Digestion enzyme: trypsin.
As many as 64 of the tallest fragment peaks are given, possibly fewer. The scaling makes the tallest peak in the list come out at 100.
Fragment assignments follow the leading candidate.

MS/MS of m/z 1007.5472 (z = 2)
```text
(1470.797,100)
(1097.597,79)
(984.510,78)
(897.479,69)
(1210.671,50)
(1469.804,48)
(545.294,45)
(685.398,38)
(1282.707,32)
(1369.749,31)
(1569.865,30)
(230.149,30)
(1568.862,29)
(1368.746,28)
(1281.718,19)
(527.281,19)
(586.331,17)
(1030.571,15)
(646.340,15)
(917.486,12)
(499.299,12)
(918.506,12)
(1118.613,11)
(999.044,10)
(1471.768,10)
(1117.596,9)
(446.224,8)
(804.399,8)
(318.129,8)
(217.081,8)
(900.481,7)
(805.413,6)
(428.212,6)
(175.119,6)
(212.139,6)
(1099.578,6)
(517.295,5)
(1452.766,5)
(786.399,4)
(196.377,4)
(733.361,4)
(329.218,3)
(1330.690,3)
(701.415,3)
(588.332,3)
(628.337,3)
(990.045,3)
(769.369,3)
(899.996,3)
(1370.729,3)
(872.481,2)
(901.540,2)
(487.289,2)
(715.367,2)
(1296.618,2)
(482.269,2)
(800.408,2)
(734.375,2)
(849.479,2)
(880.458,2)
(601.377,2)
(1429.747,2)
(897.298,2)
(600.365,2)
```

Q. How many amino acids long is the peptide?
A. 19 residues in total.

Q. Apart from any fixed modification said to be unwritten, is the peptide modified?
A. No.

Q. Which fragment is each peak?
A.
1097.597,y10
984.510,y9
897.479,y8
1210.671,y11
1469.804,y14
545.294,b5
685.398,y6
1369.749,y13+i
1569.865,y15+i
230.149,int TK
1568.862,y15
1368.746,y13
1281.718,y12
527.281,b5-H2O
586.331,y5
1030.571,b10
646.340,b6
917.486,b9
499.299,y4
446.224,b4
318.129,b3
217.081,b2
428.212,b4-H2O
175.119,y1
212.139,int TK-H2O
517.295,a5
1452.766,y14-NH3
786.399,b8-H2O
329.218,int TKV
715.367,b7-H2O
482.269,y4-NH3
880.458,y8-NH3

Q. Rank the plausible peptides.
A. SETKVTSAILSPDVSPNLR (confidence 99%)

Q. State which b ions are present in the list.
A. b2, b3, b4, b5, b6, b9 and b10.

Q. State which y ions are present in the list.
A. y1, y4, y5, y6, y8, y9, y10, y11, y12, y13, y14 and y15.

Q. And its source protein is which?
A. D-3-phosphoglycerate dehydrogenase (SMACR_03452, A0A8S8ZXM4), residues 98 to 116.